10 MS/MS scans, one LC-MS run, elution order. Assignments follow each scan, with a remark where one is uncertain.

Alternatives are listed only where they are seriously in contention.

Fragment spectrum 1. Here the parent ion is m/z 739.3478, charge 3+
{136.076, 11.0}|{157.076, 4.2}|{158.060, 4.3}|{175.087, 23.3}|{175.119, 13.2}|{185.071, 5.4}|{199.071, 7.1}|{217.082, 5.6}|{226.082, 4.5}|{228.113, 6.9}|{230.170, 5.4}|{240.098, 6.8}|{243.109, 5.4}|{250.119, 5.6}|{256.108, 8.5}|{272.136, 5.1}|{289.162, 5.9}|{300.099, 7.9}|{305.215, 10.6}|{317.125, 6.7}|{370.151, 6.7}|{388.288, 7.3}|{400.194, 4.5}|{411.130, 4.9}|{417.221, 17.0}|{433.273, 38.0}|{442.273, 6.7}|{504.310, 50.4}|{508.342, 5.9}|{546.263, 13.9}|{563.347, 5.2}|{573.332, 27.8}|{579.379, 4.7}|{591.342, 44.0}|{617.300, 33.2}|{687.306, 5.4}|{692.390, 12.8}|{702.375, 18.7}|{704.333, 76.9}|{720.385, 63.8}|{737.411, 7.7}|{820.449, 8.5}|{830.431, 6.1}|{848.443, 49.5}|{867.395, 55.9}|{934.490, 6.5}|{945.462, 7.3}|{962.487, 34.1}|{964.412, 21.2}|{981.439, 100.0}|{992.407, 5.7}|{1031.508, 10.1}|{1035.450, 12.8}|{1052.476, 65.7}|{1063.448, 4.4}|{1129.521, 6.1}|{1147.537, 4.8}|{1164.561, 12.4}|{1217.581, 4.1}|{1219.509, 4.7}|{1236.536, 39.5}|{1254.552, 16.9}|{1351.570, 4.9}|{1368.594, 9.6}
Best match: [+304.2071]-QASEQNW[+15.9949]ANYSAEQNR
Match probability: 90%
Elemental formula: C86[13C]7H139N27[15N]2O34 | Precursor mass error: +0.0 ppm | Matched intensity: 86%
Fragment ions: 175.12 -> y1 | 289.16 -> y2 | 417.22 -> y3 | 546.26 -> y4 | 617.30 -> y5 | 704.33 -> y6 | 867.40 -> y7 | 981.44 -> y8 | 1052.48 -> y9 | 1254.55 -> y10 | 1368.59 -> y11 | 433.27 -> b1 | 504.31 -> b2 | 591.34 -> b3 | 720.39 -> b4 | 848.44 -> b5 | 962.49 -> b6 | 1164.56 -> b7 | 272.14 -> y2-NH3 | 400.19 -> y3-NH3 | 687.31 -> y6-NH3 | 964.41 -> y8-NH3 | 1035.45 -> y9-NH3 | 1236.54 -> y10-H2O | 1351.57 -> y11-NH3 | 573.33 -> b3-H2O | 702.38 -> b4-H2O | 830.43 -> b5-H2O | 945.46 -> b6-NH3 | 1147.54 -> b7-NH3 | 1217.58 -> b8-H2O | 563.35 -> a3 | 692.39 -> a4 | 820.45 -> a5 | 934.49 -> a6 | 199.07 -> int(SE-H2O) | 217.08 -> int(SE) | 243.11 -> int(QN) | 317.13 -> int(NW[+15.9949]) | 136.08 -> immonium Y | 305.22 -> tag ion

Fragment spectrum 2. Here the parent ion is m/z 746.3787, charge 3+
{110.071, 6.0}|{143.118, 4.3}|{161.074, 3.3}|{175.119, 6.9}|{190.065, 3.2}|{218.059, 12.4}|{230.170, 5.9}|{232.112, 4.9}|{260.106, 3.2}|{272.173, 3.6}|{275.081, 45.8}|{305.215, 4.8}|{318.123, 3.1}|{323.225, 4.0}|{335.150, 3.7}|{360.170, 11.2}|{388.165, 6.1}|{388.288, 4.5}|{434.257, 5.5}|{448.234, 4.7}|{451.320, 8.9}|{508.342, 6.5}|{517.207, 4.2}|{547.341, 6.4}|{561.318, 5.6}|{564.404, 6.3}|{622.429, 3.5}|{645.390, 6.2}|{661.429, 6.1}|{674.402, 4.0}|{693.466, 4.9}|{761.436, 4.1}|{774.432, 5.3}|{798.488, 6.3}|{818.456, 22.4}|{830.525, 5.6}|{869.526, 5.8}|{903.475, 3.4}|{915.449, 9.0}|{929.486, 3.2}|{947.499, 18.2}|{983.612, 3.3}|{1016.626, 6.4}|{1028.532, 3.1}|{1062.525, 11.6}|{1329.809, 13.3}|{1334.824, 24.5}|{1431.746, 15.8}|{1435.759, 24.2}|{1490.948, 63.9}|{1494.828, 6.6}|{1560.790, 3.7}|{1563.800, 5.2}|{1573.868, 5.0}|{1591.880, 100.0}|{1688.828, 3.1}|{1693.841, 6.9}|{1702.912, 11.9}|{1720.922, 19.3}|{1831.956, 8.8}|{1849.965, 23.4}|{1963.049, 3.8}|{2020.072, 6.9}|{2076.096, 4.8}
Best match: C[+57.0215]GGLEEPK[+304.2071]DEGSLLLC[+57.0215]R
Match probability: 99%
Elemental formula: C87[13C]7H158N24[15N]2O32S2 | Precursor mass error: -0.4 ppm | Matched intensity: 56%
Fragment ions: 175.12 -> y1 | 335.15 -> y2 | 448.23 -> y3 | 561.32 -> y4 | 674.40 -> y5 | 761.44 -> y6 | 818.46 -> y7 | 947.50 -> y8 | 1062.53 -> y9 | 1494.83 -> y10 | 1591.88 -> y11 | 1720.92 -> y12 | 1849.97 -> y13 | 1963.05 -> y14 | 2020.07 -> y15 | 218.06 -> b2 | 275.08 -> b3 | 388.17 -> b4 | 517.21 -> b5 | 318.12 -> y2-NH3 | 929.49 -> y8-H2O | 1573.87 -> y11-H2O | 1702.91 -> y12-H2O | 1831.96 -> y13-H2O | 190.07 -> a2 | 360.17 -> a4 | 645.39 -> int(PK[+304.2071]D) | 774.43 -> int(EPK[+304.2071]D) | 305.22 -> tag ion

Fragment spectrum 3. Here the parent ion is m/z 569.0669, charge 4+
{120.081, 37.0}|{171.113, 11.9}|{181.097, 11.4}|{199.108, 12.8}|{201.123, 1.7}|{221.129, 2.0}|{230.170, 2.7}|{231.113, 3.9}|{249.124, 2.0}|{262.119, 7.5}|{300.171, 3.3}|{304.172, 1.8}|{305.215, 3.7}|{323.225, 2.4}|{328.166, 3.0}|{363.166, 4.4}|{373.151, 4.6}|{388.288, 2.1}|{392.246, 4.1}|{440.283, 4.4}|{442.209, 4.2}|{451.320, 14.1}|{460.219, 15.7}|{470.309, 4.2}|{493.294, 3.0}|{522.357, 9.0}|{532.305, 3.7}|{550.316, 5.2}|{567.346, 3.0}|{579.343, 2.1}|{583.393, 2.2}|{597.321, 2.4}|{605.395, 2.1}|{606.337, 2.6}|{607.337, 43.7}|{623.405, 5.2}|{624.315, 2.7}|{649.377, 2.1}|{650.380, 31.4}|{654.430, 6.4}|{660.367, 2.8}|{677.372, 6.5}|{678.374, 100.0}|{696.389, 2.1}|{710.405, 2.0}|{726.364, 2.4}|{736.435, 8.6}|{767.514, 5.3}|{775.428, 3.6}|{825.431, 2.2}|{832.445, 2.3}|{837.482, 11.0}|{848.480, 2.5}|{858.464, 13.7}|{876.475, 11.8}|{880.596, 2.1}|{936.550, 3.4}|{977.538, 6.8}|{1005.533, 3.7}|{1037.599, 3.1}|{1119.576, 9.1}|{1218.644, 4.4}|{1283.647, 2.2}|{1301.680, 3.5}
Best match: [+304.2071]-STGGAPTFNVTVT[-18.0106]MTAK[+304.2071]
Match probability: 40%
Also possible: [+304.2071]-STGGAPTFNVTVTMT[-18.0106]AK[+304.2071], 20%; [+304.2071]-STGGAPT[-18.0106]FNVTVTMTAK[+304.2071], 10%; [+304.2071]-STGGAPTFNVT[-18.0106]VTMTAK[+304.2071], 5%
These differ only in where the modification sits.
Fragment ions, assuming the first: 451.32 -> y1 | 522.36 -> y2 | 623.41 -> y3 | 837.48 -> y5 | 936.55 -> y6 | 1037.60 -> y7 | 392.25 -> b1 | 493.29 -> b2 | 550.32 -> b3 | 607.34 -> b4 | 678.37 -> b5 | 775.43 -> b6 | 876.48 -> b7 | 605.40 -> y3-H2O | 736.44 -> y4-H2O | 532.31 -> b3-H2O | 660.37 -> b5-H2O | 858.46 -> b7-H2O | 1005.53 -> b8-H2O | 1119.58 -> b9-H2O | 1218.64 -> b10-H2O | 579.34 -> a4 | 650.38 -> a5 | 848.48 -> a7 | 171.11 -> int(PT-CO) | 181.10 -> int(PT-H2O) | 199.11 -> int(PT) | 201.12 -> int(VT) | 221.13 -> int(TF-CO) | 231.11 -> int(TF-H2O) | 249.12 -> int(TF) | 262.12 -> int(FN) | 363.17 -> int(TFN) | 460.22 -> int(PTFN) | 120.08 -> immonium F | 305.22 -> tag ion

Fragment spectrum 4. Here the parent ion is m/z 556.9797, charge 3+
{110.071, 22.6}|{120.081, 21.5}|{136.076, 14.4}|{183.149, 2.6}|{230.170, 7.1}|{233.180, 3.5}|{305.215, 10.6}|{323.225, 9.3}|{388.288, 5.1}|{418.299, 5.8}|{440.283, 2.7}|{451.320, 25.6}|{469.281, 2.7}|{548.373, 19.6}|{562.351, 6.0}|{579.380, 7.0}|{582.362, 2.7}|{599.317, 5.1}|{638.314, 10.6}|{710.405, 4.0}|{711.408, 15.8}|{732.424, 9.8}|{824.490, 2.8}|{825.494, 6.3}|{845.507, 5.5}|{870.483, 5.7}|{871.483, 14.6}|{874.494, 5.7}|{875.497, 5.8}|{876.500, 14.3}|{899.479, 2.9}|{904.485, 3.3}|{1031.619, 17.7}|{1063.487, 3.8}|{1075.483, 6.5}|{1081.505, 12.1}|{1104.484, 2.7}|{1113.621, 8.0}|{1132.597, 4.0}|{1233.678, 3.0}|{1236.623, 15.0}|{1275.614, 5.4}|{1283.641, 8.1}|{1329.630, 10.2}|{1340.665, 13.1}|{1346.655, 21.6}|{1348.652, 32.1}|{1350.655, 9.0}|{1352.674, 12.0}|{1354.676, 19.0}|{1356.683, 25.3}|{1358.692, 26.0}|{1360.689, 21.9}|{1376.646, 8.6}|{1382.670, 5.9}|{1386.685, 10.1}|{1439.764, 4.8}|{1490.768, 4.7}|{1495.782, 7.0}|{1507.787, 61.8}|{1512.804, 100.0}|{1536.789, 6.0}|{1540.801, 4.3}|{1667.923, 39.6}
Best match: unassigned

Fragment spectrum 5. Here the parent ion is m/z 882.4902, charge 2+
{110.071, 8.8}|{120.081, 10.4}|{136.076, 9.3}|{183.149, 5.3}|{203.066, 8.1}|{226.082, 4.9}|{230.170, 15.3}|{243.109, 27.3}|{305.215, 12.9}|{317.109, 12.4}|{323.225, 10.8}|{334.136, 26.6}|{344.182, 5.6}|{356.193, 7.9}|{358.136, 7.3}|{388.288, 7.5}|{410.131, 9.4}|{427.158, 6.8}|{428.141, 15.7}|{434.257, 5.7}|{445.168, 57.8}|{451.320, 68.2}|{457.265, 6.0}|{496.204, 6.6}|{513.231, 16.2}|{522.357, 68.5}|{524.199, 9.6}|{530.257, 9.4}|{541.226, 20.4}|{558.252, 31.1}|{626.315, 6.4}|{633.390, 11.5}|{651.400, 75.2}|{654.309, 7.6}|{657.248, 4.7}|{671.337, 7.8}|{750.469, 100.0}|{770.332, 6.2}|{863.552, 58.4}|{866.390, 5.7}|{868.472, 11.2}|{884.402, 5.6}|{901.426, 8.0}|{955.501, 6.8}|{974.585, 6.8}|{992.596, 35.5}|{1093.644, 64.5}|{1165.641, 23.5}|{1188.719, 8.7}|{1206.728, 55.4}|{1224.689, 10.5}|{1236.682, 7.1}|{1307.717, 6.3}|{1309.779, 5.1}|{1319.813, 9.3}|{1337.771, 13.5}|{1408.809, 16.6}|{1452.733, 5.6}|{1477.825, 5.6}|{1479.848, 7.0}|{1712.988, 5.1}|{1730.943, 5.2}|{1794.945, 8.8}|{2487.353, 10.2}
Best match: SDNQILTEIVEAK[+304.2071]
Match probability: 99%
Elemental formula: C70[13C]7H131N17[15N]2O27 | Precursor mass error: +1.2 ppm | Matched intensity: 72%
Fragment ions: 451.32 -> y1 | 522.36 -> y2 | 651.40 -> y3 | 750.47 -> y4 | 863.55 -> y5 | 992.60 -> y6 | 1093.64 -> y7 | 1206.73 -> y8 | 1319.81 -> y9 | 203.07 -> b2 | 317.11 -> b3 | 445.17 -> b4 | 558.25 -> b5 | 671.34 -> b6 | 901.43 -> b8 | 633.39 -> y3-H2O | 974.59 -> y6-H2O | 1188.72 -> y8-H2O | 427.16 -> b4-H2O | 428.14 -> b4-NH3 | 541.23 -> b5-NH3 | 654.31 -> b6-NH3 | 884.40 -> b8-NH3 | 530.26 -> a5 | 243.11 -> int(NQ) | 344.18 -> int(LTE) | 356.19 -> int(NQI) | 358.14 -> int(DNQ) | 457.27 -> int(ILTE) | 305.22 -> tag ion

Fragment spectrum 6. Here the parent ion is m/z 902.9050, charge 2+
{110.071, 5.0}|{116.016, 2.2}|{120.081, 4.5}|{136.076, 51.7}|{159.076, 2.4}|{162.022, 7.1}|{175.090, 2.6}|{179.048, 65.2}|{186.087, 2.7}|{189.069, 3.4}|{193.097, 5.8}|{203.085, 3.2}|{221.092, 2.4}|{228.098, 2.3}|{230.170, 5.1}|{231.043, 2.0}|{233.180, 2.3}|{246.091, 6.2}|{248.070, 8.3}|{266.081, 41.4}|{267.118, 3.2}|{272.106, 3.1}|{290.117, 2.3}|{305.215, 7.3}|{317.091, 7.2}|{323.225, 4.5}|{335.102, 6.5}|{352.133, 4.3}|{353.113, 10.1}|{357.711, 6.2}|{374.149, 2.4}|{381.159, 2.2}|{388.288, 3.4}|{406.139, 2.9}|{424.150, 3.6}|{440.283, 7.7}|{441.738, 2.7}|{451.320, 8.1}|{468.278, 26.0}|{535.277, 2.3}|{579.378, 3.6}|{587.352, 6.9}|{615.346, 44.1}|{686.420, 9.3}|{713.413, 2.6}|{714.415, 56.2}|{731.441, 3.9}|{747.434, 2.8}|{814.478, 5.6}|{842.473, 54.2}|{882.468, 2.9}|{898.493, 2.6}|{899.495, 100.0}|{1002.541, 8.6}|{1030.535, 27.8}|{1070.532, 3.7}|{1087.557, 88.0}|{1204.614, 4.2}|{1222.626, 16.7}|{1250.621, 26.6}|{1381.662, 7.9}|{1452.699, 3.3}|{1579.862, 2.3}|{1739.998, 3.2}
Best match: [+304.2071]-YFVQGMGYMASSC[+57.0215]
Match probability: 99%
Elemental formula: C73[13C]7H118N16[15N]2O23S3 | Precursor mass error: -0.0 ppm | Matched intensity: 89%
Fragment ions: 179.05 -> y1 | 266.08 -> y2 | 353.11 -> y3 | 424.15 -> y4 | 468.28 -> b1 | 615.35 -> b2 | 714.42 -> b3 | 842.47 -> b4 | 899.50 -> b5 | 1030.54 -> b6 | 1087.56 -> b7 | 1250.62 -> b8 | 1381.66 -> b9 | 1452.70 -> b10 | 248.07 -> y2-H2O | 335.10 -> y3-H2O | 406.14 -> y4-H2O | 882.47 -> b5-NH3 | 1070.53 -> b7-NH3 | 440.28 -> a1 | 587.35 -> a2 | 686.42 -> a3 | 814.48 -> a4 | 1002.54 -> a6 | 1222.63 -> a8 | 159.08 -> int(AS) | 175.09 -> int(MA-CO) | 186.09 -> int(QG) | 189.07 -> int(GM) | 193.10 -> int(GY-CO) | 203.09 -> int(MA) | 221.09 -> int(GY) | 246.09 -> int(GMG) | 272.11 -> int(MAS-H2O) | 290.12 -> int(MAS) | 352.13 -> int(MGY) | 374.15 -> int(QGMG) | 120.08 -> immonium F | 136.08 -> immonium Y | 305.22 -> tag ion

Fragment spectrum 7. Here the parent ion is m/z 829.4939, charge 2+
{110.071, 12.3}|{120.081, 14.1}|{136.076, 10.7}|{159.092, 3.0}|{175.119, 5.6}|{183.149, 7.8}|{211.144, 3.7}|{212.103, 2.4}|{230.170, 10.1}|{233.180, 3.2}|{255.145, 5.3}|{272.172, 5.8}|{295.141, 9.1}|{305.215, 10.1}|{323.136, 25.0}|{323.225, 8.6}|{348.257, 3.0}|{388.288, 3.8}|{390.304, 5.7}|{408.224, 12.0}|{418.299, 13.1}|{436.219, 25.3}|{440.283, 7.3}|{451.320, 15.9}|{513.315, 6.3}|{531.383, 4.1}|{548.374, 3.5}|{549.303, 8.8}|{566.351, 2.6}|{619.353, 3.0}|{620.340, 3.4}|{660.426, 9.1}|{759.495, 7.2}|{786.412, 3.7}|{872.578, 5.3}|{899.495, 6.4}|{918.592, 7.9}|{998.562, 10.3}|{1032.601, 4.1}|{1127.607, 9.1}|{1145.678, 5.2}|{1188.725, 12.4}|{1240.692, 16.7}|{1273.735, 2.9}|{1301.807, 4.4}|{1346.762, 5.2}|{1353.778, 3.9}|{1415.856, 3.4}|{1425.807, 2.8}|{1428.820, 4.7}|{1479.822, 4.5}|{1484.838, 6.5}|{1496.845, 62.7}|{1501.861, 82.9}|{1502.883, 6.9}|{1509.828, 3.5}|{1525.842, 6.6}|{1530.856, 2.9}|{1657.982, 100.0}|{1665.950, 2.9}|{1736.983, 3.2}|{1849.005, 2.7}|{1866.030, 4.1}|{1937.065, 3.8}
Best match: [+304.2071]-LLEVLSGEQLPR
Match probability: 99%
Elemental formula: C68[13C]7H129N17[15N]2O22 | Precursor mass error: -0.2 ppm | Matched intensity: 34%
Fragment ions: 175.12 -> y1 | 272.17 -> y2 | 513.32 -> y4 | 786.41 -> y7 | 899.50 -> y8 | 998.56 -> y9 | 1127.61 -> y10 | 1240.69 -> y11 | 418.30 -> b1 | 531.38 -> b2 | 660.43 -> b3 | 759.50 -> b4 | 872.58 -> b5 | 1145.68 -> b8 | 1273.74 -> b9 | 255.15 -> y2-NH3 | 390.30 -> a1 | 1657.98 -> precursor | 305.22 -> tag ion

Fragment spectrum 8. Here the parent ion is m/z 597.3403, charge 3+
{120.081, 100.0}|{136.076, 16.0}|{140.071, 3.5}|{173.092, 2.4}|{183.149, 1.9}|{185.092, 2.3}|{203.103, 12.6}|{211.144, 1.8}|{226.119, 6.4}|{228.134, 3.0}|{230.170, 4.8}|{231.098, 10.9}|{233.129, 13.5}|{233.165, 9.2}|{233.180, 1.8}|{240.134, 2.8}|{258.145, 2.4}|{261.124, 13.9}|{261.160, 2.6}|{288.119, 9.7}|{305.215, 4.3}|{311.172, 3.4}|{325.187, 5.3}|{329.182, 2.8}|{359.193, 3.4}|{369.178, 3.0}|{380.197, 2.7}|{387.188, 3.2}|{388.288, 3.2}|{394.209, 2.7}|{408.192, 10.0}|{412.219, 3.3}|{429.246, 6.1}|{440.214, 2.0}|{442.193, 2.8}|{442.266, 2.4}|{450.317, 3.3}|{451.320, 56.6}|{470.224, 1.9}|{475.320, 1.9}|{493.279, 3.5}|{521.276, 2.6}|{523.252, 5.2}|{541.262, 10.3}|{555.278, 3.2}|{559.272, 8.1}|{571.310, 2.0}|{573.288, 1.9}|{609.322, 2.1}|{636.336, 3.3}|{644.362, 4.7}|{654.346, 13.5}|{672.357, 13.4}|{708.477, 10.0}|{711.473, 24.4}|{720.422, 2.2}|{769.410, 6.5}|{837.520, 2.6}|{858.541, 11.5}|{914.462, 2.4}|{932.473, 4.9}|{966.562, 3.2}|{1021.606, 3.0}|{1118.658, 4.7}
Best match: TEGVTALPYFLFK[+304.2071]
Match probability: 99%
Elemental formula: C81[13C]7H133N15[15N]2O22 | Precursor mass error: +0.2 ppm | Matched intensity: 80%
Fragment ions: 451.32 -> y1 | 711.47 -> y3 | 858.54 -> y4 | 1021.61 -> y5 | 1118.66 -> y6 | 231.10 -> b2 | 288.12 -> b3 | 387.19 -> b4 | 559.27 -> b6 | 672.36 -> b7 | 769.41 -> b8 | 932.47 -> b9 | 369.18 -> b4-H2O | 470.22 -> b5-H2O | 541.26 -> b6-H2O | 654.35 -> b7-H2O | 914.46 -> b9-H2O | 203.10 -> a2 | 359.19 -> a4 | 644.36 -> a7 | 173.09 -> int(TA) | 183.15 -> int(LP-CO) | 211.14 -> int(LP) | 233.13 -> int(PY-CO) | 233.17 -> int(FL-CO) | 240.13 -> int(GVT-H2O) | 258.15 -> int(GVT) | 261.12 -> int(PY) | 261.16 -> int(FL) | 329.18 -> int(GVTA) | 408.19 -> int(PYF) | 521.28 -> int(LPYF) | 120.08 -> immonium F | 136.08 -> immonium Y | 305.22 -> tag ion

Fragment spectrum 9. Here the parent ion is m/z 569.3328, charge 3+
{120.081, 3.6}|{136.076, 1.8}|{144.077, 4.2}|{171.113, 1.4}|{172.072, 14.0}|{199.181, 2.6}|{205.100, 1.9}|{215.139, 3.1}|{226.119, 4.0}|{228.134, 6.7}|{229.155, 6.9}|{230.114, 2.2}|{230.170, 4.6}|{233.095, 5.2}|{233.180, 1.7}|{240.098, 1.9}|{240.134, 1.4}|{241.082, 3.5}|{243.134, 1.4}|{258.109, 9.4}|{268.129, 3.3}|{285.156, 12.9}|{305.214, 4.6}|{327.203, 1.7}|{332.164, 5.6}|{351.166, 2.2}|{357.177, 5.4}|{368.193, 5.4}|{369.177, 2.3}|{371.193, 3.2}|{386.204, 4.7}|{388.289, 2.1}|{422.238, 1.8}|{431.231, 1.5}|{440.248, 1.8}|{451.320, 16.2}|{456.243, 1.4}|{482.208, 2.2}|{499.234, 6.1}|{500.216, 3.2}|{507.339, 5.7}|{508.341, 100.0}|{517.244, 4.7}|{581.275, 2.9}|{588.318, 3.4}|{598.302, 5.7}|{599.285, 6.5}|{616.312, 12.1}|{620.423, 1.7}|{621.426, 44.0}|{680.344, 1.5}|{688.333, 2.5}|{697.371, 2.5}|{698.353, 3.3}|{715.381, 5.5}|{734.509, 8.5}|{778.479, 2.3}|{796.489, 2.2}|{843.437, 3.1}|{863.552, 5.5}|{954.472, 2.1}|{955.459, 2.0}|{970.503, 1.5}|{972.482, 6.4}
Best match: NGLTMVVQELLGK[+304.2071]
Match probability: 99%
Elemental formula: C69[13C]7H133N17[15N]2O22S | Precursor mass error: -0.2 ppm | Matched intensity: 85%
Fragment ions: 451.32 -> y1 | 508.34 -> y2 | 621.43 -> y3 | 734.51 -> y4 | 863.55 -> y5 | 172.07 -> b2 | 285.16 -> b3 | 386.20 -> b4 | 517.24 -> b5 | 616.31 -> b6 | 715.38 -> b7 | 843.44 -> b8 | 972.48 -> b9 | 268.13 -> b3-NH3 | 368.19 -> b4-H2O | 369.18 -> b4-NH3 | 499.23 -> b5-H2O | 500.22 -> b5-NH3 | 598.30 -> b6-H2O | 599.29 -> b6-NH3 | 697.37 -> b7-H2O | 698.35 -> b7-NH3 | 954.47 -> b9-H2O | 955.46 -> b9-NH3 | 144.08 -> a2 | 588.32 -> a6 | 171.11 -> int(GL) | 205.10 -> int(TM-CO) | 215.14 -> int(LT) | 228.13 -> int(VQ) | 230.11 -> int(QE-CO) | 233.10 -> int(TM) | 240.10 -> int(QE-H2O) | 243.13 -> int(EL) | 258.11 -> int(QE) | 327.20 -> int(VVQ) | 332.16 -> int(TMV) | 357.18 -> int(VQE) | 371.19 -> int(QEL) | 431.23 -> int(TMVV) | 456.24 -> int(VVQE) | 305.21 -> tag ion

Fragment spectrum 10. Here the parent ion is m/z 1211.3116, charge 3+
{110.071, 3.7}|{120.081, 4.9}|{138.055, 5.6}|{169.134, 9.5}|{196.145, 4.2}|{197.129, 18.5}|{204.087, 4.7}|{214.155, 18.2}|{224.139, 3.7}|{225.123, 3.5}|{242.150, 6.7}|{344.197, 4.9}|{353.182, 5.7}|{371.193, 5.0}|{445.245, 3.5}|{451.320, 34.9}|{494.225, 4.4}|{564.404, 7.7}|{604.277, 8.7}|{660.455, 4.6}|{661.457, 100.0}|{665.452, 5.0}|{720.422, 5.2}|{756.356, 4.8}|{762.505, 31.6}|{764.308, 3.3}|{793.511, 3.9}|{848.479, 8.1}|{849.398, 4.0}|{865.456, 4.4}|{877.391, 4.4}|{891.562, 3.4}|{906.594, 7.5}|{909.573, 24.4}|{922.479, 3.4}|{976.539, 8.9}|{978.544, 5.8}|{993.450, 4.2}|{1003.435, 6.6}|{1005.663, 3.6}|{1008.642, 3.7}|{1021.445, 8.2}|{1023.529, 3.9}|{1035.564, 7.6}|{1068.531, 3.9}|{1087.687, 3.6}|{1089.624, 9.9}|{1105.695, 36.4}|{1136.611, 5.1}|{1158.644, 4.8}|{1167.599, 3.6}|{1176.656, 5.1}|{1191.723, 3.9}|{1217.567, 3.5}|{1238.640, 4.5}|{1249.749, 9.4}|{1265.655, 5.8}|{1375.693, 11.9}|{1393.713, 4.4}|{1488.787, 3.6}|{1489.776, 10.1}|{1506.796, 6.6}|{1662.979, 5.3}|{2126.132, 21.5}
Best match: QIETGPFLEAVAHLPPFFDC[+57.0215]LGSPVFTPIK[+304.2071]
Match probability: 90%
Elemental formula: C166[13C]7H260N36[15N]2O45S | Precursor mass error: +0.2 ppm | Matched intensity: 73%
Fragment ions: 451.32 -> y1 | 564.40 -> y2 | 661.46 -> y3 | 762.51 -> y4 | 909.57 -> y5 | 1008.64 -> y6 | 1105.70 -> y7 | 1249.75 -> y9 | 2126.13 -> y16 | 242.15 -> b2 | 371.19 -> b3 | 1393.71 -> b13 | 1506.80 -> b14 | 891.56 -> y5-H2O | 1087.69 -> y7-H2O | 224.14 -> b2-H2O | 225.12 -> b2-NH3 | 353.18 -> b3-H2O | 756.36 -> b7-NH3 | 1068.53 -> b10-H2O | 1167.60 -> b11-H2O | 1238.64 -> b12-H2O | 1375.69 -> b13-H2O | 1488.79 -> b14-H2O | 1489.78 -> b14-NH3 | 214.16 -> a2 | 169.13 -> int(PV-CO) | 197.13 -> int(PV) | 344.20 -> int(PVF) | 445.25 -> int(PVFT) | 604.28 -> int(PPFFD) | 764.31 -> int(PPFFDC[+57.0215]) | 110.07 -> immonium H | 120.08 -> immonium F

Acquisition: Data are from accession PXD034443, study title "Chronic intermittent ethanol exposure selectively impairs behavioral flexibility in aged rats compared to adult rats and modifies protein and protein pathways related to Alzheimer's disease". The biological material was derived from Rattus norvegicus. Digest: trypsin. Source instrument: Q Exactive HF.